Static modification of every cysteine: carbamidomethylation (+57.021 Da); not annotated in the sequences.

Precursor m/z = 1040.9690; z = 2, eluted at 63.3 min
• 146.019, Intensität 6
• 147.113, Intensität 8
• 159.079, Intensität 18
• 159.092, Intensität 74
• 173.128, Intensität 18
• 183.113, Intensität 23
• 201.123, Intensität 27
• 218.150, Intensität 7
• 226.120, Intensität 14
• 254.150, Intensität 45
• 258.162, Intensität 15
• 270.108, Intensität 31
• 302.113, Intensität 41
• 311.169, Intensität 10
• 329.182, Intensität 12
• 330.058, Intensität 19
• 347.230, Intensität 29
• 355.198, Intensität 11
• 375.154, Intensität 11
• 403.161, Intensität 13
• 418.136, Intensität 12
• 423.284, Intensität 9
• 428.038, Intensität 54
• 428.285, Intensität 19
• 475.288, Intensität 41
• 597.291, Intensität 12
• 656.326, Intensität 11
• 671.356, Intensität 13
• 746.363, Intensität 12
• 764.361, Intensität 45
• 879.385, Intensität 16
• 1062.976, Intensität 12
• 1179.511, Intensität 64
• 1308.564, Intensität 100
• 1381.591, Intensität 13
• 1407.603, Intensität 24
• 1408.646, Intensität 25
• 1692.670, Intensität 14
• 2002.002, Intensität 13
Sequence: LSATDWVEGGWDCEQSIK
Estimated probability: 0.99
Mods: only the fixed ones
Molecular formula: C90H133N23O32S
Theoretical neutral mass: 2079.9208 Da
Explained intensity: 64%
Backbone bonds with an ion: 8 of 17
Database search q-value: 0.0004
Observed mass: 2079.923 Da
Residues whose order the peaks leave open: L1-S2, A3-V7, G9-W11, C13-E14, S16-I17
Peak identities:
y1: 147.113
immonium W: 159.092
a2: 173.128
b2-H2O: 183.113
b2: 201.123
b3-H2O: 254.150
DW internal: 302.113
QSI-H2O internal: 311.169
QSI internal: 329.182
y3: 347.230
b4-H2O: 355.198
SATD internal: 375.154
TDW internal: 403.161
CEQ internal: 418.136
y4: 475.288
y6: 764.361
y7: 879.385
y10: 1179.511
y11: 1308.564

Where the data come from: Runs appear to be phosphoproteomic analyses (HAMMOC phosphopeptide enrichment) of Klebsiella pneumoniae and a magA-related sample. The peptides come from proteins digested with trypsin.